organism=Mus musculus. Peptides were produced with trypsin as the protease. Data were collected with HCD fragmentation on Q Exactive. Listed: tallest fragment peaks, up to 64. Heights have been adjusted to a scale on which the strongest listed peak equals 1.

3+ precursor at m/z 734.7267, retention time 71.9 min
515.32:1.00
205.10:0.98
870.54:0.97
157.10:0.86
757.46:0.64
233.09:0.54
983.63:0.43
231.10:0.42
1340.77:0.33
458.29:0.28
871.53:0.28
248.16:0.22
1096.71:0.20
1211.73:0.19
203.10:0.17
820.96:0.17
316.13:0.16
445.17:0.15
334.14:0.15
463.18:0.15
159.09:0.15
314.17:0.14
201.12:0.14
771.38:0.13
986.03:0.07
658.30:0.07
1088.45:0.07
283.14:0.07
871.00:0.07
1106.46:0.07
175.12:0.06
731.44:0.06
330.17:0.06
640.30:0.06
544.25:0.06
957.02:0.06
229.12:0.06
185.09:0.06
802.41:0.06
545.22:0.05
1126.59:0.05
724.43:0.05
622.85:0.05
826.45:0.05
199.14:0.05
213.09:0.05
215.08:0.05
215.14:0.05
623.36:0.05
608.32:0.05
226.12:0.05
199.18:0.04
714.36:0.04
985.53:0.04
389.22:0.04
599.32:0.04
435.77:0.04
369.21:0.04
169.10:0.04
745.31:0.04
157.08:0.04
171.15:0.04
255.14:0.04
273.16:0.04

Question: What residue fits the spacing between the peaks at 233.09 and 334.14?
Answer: Difference 101.05, in line with threonine (T) (residue mass 101.05).

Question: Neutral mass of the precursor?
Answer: Evaluating 3 × (m/z − 1.00728) gives 2201.158 Da.

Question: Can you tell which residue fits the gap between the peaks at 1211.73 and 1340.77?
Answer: The spacing comes out at 129.04. That corresponds to glutamate (E), residue mass 129.04.

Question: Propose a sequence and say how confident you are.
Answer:
* TMTEVGGSVEDLILK(gg)GPITK | confident

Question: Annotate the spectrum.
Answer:
  157.10 VG internal
  201.12 EV-CO internal
  203.10 TE-CO internal
  205.10 a2
  213.09 TE-H2O internal
  215.08 b2-H2O
  215.14 IT internal
  229.12 EV internal
  231.10 TE internal
  233.09 b2
  248.16 y2
  316.13 b3-H2O
  330.17 TEV internal
  334.14 b3
  369.21 GPIT internal
  435.77 y7²⁺
  445.17 b4-H2O
  458.29 y4
  463.18 b4
  515.32 y5
  544.25 b5-H2O
  745.31 b8-H2O
  757.46 y6
  820.96 y15²⁺
  870.54 y7
  983.63 y8
  985.53 y18²⁺
  986.03 y18²⁺ 13C
  1088.45 b11-H2O
  1096.71 y9
  1106.46 b11
  1211.73 y10
  1340.77 y11

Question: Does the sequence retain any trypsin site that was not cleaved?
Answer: No site was missed.